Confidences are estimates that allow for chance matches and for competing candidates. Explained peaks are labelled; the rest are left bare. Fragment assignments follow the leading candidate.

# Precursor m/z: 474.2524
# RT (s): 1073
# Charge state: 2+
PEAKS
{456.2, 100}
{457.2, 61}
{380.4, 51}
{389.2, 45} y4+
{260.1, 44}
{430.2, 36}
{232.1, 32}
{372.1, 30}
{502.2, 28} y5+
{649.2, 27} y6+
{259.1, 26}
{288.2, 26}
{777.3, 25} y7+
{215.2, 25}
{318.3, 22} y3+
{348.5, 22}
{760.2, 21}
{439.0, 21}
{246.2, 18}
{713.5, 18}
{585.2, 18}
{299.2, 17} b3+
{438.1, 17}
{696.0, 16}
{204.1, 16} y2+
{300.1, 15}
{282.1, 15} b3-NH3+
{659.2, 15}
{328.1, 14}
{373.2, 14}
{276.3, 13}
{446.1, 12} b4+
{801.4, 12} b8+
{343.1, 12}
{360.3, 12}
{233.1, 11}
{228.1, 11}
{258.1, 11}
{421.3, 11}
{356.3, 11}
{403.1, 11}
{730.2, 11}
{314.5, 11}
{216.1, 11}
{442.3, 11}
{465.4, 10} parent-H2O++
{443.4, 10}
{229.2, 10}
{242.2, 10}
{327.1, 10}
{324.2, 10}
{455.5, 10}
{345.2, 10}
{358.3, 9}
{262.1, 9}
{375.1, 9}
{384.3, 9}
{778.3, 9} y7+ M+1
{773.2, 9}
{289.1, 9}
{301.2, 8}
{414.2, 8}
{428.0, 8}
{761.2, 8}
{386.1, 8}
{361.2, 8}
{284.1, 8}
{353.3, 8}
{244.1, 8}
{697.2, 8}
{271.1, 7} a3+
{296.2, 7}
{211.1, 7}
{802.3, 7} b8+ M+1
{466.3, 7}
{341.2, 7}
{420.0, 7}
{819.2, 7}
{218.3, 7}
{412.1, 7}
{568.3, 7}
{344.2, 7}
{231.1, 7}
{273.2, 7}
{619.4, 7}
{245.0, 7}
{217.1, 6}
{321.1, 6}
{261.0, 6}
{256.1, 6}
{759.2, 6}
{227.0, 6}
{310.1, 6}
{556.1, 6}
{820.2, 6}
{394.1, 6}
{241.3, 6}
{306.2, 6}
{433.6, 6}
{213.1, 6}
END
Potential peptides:
* AVQM[+15.9949]LANGK [99%]
Mods: oxidation on M4; Elemental formula: C39H70N12O13S; Calculated monoisotopic mass: 946.4906 Da; Precursor mass error: -0.4 ppm; Matched intensity: 18%; Bonds covered: 7 of 8; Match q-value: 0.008; Protein: Glycine betaine transport ATP-binding protein OpuAA (opuAA, P46920); Position in protein: 26-34; Precursor neutral mass: 946.490 Da

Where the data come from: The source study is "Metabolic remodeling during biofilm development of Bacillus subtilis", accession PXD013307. Sample: Bacillus subtilis subsp. subtilis NCIB 3610 = ATCC 6051 = DSM 10. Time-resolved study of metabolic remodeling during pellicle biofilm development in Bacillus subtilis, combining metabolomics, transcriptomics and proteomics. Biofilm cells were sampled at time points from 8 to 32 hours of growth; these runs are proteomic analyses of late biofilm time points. Digestion was done with trypsin. The technique used to fragment the peptides was HCD. Expect fragment mass errors of up to 0.5 m/z.